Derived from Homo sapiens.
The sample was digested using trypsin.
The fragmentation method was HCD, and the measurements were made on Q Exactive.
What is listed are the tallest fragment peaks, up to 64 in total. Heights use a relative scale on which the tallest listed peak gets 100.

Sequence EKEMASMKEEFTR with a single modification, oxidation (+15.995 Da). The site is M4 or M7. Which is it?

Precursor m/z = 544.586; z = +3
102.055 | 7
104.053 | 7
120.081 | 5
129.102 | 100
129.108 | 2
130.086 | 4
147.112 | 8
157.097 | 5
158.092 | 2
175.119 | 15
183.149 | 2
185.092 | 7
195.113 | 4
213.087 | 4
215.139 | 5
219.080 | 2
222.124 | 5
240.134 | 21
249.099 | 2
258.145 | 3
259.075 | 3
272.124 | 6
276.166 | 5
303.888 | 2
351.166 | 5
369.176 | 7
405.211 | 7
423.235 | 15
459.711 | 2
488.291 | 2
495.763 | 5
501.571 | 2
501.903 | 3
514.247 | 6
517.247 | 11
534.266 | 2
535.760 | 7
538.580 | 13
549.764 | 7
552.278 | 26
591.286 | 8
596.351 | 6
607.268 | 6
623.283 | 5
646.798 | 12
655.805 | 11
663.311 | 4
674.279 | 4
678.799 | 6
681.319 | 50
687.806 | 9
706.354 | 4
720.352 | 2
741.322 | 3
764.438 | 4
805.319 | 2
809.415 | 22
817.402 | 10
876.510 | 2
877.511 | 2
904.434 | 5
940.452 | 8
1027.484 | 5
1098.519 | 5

EKEM(+15.99)ASMKEEFTR, modified at M4. Ion(s) y8^2+ at 514.247, y9^2+ at 549.764 and y7 at 940.452: match for M4, no match for M7.

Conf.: 0.99
Peak annotations:
- a1, 102.055
- M immonium, 104.053
- F immonium, 120.081
- y1-17, 158.092
- y1, 175.119
- b3-18^2+, 185.092
- int. M(+15.99)A, 219.080
- b2-18, 240.134
- b2, 258.145
- y2, 276.166
- b3-18, 369.176
- y6^2+, 405.211
- y3, 423.235
- y12^3+, 501.571
- y12^3+ 13C, 501.903
- y8^2+, 514.247
- y4-18, 534.266
- parent-18^3+, 538.580
- y9^2+, 549.764
- y4, 552.278
- y10-64^2+, 591.286
- y10^2+, 623.283
- y11-64^2+, 655.805
- y5-18, 663.311
- b6-18, 674.279
- b11^2+, 678.799
- y5, 681.319
- y11^2+, 687.806
- b7-18, 805.319
- y6, 809.415
- y7, 940.452
- y8, 1027.484
- y9, 1098.519